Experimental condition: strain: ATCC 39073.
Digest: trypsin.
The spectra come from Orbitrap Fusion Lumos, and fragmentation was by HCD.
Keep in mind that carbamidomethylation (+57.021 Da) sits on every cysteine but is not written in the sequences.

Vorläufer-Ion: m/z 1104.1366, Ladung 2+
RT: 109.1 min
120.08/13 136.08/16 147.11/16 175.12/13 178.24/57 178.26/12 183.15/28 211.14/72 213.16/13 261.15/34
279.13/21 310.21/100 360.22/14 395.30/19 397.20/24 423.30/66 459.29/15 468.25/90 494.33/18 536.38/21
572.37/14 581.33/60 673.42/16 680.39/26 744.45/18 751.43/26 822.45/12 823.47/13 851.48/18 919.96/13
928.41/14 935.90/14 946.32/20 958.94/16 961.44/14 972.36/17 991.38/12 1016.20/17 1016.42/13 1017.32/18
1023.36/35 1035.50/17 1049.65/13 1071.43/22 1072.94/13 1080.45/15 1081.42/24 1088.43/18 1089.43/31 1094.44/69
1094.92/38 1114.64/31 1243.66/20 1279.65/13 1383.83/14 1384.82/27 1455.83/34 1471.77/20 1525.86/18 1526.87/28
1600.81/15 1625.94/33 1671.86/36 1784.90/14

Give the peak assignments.
147.11 [y1], 183.15 [a2], 211.14 [b2], 261.15 [y2], 310.21 [b3], 360.22 [y3], 395.30 [a4], 423.30 [b4], 459.29 [y4], 536.38 [b5], 572.37 [y5], 673.42 [y6], 744.45 [y7], 851.48 [b8], 1114.64 [y11], 1243.66 [y12], 1279.65 [b12], 1471.77 [y14], 1600.81 [y15], 1671.86 [y16]

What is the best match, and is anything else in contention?
#1 PLVIIAEDIEGEALATLVVNK | 99%

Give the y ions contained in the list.
y1, y2, y3, y4, y5, y6, y7, y11, y12, y14, y15 and y16.

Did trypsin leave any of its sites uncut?
Count: 0.

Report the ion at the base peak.
m/z 310.21 = b3; the first 3 residues (PLV), charge 1+.

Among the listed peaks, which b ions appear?
b2, b3, b4, b5, b8 and b12.